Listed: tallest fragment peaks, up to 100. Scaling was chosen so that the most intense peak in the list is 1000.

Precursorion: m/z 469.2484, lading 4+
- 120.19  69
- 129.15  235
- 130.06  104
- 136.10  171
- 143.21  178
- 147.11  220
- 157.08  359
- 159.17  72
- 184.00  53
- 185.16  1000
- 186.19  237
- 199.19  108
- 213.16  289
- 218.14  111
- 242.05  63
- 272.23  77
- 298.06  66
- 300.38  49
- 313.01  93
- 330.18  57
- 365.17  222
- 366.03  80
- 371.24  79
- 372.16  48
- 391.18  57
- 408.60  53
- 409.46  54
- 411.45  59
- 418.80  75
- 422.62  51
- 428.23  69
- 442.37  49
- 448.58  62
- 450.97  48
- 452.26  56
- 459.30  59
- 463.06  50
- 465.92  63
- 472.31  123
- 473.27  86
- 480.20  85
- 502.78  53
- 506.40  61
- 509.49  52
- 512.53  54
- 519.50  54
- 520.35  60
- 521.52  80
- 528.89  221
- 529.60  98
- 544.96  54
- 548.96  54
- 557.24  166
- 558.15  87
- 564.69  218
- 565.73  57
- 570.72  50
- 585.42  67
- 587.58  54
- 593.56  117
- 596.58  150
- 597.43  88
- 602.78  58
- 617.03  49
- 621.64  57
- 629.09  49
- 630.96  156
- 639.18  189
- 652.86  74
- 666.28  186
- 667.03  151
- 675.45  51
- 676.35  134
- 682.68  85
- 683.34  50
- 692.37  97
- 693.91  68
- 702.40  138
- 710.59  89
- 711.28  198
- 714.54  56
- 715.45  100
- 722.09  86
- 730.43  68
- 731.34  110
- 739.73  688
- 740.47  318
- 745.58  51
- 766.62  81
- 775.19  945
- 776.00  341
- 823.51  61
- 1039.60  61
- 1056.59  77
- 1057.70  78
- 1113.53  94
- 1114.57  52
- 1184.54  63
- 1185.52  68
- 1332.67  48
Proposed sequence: VIIAGGSGYPRHWDFAK
Estimated confidence: high
PTMs: none | Molecular formula: C88H128N24O22 | Calculated monoisotopic mass: 1872.9635 Da | Intensity explained: 41% | Protein: Serine hydroxymethyltransferase (glyA, A9VYW6) | Stretches of unproven order: V1-I2, G8-Y9, P10-H12
Assigned peaks:
m/z 120.19: immonium F
m/z 129.15: y1-H2O
m/z 136.10: immonium Y
m/z 147.11: y1
m/z 159.17: immonium W
m/z 185.16: a2
m/z 213.16: b2
m/z 218.14: y2
m/z 365.17: y3
m/z 480.20: y4
m/z 528.89: y8²⁺
m/z 639.18: y10²⁺
m/z 666.28: y5
m/z 682.68: y11²⁺
m/z 711.28: y12²⁺
m/z 739.73: y13²⁺
m/z 775.19: y14²⁺
m/z 1056.59: y8

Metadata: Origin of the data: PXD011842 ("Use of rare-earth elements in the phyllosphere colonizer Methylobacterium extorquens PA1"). The sample was obtained from Methylorubrum extorquens PA1. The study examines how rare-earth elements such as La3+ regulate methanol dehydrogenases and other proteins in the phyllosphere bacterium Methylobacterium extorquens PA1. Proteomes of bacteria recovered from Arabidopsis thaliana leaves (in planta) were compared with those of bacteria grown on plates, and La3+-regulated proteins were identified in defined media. Conditions of this sample: strain: PA1; material: bacterial cells. The proteins underwent trypsin digestion. Instrument and fragmentation method: Orbitrap Fusion, HCD. Fragments were measured at unit resolution, so match them within 0.5 m/z.